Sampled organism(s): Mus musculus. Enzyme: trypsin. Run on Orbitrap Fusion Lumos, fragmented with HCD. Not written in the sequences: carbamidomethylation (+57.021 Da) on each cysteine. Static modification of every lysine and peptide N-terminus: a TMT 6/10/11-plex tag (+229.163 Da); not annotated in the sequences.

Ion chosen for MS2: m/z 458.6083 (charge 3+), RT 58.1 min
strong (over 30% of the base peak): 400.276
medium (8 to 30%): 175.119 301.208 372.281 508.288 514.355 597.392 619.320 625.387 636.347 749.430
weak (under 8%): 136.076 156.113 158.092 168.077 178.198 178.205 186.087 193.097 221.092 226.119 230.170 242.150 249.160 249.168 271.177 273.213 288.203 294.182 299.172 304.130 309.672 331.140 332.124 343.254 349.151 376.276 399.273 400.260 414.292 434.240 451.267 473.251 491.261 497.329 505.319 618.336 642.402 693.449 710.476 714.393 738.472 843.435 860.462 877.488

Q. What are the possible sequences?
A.
1. AVPQLQGYLR (99%)

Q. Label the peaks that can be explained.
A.
| m/z | ion |
|---|---|
| 175.119 | y1+ |
| 288.203 | y2+ |
| 451.267 | y3+ |
| 508.288 | y4+ |
| 636.347 | y5+ |
| 749.430 | y6+ |
| 877.488 | y7+ |
| 301.208 | b1+ |
| 400.276 | b2+ |
| 497.329 | b3+ |
| 625.387 | b4+ |
| 738.472 | b5+ |
| 158.092 | y1-NH3+ |
| 271.177 | y2-NH3+ |
| 434.240 | y3-NH3+ |
| 491.261 | y4-NH3+ |
| 619.320 | y5-NH3+ |
| 860.462 | y7-NH3+ |
| 273.213 | a1+ |
| 372.281 | a2+ |
| 597.392 | a4+ |
| 710.476 | a5+ |
| 186.087 | internal-QG |
| 193.097 | internal-GY-CO |
| 221.092 | internal-GY |
| 226.119 | internal-PQ |
| 242.150 | internal-QL |
| 299.172 | internal-LQG |
| 349.151 | internal-QGY |
| 136.076 | Y immonium |
| 230.170 | whole tag |

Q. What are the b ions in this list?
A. b1, b2, b3, b4 and b5.

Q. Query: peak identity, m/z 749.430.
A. mz=749.430; ion=y6+; description=the last 6 residues (LQGYLR), charge 1+

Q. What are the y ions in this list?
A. y1, y2, y3, y4, y5, y6 and y7.

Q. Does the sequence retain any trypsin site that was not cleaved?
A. Zero missed sites.